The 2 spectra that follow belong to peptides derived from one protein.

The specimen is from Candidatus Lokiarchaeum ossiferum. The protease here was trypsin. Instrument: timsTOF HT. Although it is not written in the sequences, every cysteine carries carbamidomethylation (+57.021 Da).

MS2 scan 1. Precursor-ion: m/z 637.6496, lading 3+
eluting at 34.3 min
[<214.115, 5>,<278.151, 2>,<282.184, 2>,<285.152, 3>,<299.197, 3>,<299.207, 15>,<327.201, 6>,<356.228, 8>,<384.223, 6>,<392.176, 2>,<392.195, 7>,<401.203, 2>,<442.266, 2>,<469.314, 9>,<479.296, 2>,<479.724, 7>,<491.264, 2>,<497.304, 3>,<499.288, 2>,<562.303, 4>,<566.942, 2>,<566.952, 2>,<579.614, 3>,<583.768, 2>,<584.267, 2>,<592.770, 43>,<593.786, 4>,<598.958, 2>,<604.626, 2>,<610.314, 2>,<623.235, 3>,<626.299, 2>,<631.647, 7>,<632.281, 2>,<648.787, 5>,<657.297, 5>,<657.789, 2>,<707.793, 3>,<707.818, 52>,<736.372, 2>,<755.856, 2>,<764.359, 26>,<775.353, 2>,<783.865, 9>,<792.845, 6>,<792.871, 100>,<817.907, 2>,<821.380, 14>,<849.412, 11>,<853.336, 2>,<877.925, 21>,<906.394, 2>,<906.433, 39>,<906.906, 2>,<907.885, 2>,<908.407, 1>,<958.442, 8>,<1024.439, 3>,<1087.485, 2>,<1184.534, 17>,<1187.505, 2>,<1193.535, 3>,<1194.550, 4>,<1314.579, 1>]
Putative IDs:
#1 VGGIGITEPEHGSDAVNMK - firm
Fragment matches:
mz,ion
214.115,b3
278.151,y2
299.207,a4
327.201,b4
356.228,a5
384.223,b5
392.195,y3
401.203,internal GITE
469.314,a6
479.296,b6-H2O
479.724,y9^2+
491.264,y4
497.304,b6
562.303,y5
583.768,y11-H2O^2+
584.267,y11-H2O^2+ 13C
592.770,y11^2+
604.626,y18^3+
631.647,prec-H2O^3+
648.787,y12-NH3^2+
657.297,y12^2+
707.818,y13^2+
764.359,y7
783.865,y15-H2O^2+
792.871,y15^2+
821.380,y8
849.412,y16^2+
877.925,y17^2+
906.433,y18^2+
958.442,y9
1087.485,y10
1184.534,y11

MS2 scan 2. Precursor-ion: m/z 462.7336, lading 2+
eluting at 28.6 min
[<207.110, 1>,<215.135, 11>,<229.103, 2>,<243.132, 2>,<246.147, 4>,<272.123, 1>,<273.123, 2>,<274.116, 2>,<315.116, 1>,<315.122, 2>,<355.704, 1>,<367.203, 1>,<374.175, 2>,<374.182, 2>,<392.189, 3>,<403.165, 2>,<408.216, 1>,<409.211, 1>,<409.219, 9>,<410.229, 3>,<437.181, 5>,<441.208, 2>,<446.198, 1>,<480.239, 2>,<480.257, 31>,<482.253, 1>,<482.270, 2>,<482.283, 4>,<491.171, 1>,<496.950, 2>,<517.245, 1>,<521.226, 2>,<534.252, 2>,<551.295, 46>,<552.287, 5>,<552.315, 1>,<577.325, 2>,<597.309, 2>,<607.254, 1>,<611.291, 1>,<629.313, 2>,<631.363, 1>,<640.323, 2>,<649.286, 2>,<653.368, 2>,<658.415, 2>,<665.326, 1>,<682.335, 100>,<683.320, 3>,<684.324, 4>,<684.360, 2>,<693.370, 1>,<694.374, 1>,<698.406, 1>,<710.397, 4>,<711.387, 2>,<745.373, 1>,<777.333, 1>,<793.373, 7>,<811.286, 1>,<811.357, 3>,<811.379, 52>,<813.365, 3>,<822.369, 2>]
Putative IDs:
#1 IEMAAYAR - firm
Fragment matches:
mz,ion
243.132,b2
374.175,b3
392.189,y3-NH3
403.165,internal EMAA
409.219,y3
480.257,y4
551.295,y5
682.335,y6
793.373,y7-H2O
811.379,y7

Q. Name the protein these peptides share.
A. Crotonobetainyl-CoA reductase (NEF87_001191, A0ABY6HN16).

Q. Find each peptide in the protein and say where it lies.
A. VGGIGITEPEHGSDAVNMK (156-174), IEMAAYAR (503-510).

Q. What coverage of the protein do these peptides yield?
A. Sequence coverage is 5% (27 of 530 residues).